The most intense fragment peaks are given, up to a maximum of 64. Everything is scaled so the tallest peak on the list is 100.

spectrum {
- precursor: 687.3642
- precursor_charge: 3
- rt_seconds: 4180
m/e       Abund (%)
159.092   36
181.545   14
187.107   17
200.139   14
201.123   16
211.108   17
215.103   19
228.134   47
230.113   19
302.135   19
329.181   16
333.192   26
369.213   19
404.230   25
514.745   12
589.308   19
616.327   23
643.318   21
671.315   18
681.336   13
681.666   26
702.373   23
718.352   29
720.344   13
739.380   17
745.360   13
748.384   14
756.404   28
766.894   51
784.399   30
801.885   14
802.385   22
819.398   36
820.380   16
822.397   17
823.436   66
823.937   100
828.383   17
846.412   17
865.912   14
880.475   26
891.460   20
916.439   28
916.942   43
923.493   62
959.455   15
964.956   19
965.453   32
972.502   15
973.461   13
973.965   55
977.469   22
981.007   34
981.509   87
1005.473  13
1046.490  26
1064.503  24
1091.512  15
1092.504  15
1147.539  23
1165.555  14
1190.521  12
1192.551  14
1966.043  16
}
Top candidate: VDSLLENLEK[Carboxymethyl]IEKEQSK - very low
Neutral mass: 2059.071 Da
Peak identities: y6+ 748.384, y11++ 702.373, y12++ 766.894, y13++ 823.436, y15++ 923.493, y16++ 981.007, b2+ 215.103, b3+ 302.135, y16-NH3++ 972.502, a2+ 187.107, y13++ isotope 823.937

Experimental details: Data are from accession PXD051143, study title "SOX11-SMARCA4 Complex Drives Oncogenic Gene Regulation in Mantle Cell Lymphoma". The origin of the sample is Homo sapiens. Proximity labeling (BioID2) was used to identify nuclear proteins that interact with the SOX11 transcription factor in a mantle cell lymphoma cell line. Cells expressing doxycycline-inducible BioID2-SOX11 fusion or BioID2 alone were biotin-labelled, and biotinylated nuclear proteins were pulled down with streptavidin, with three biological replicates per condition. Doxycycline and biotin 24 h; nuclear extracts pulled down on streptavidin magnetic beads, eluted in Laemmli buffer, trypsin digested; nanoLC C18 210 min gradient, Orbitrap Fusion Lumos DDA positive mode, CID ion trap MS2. The sample: strain: JVM2; material: nuclear protein extract; genotype: BioID2 only (control); treatment: doxycycline 0.1 ug/mL and biotin 50 uM; time: 24 h; extract: streptavidin pull-down of biotinylated proteins. Enzyme used for proteolysis: trypsin. Peptides were fragmented with HCD and the spectra were recorded on Orbitrap Fusion Lumos.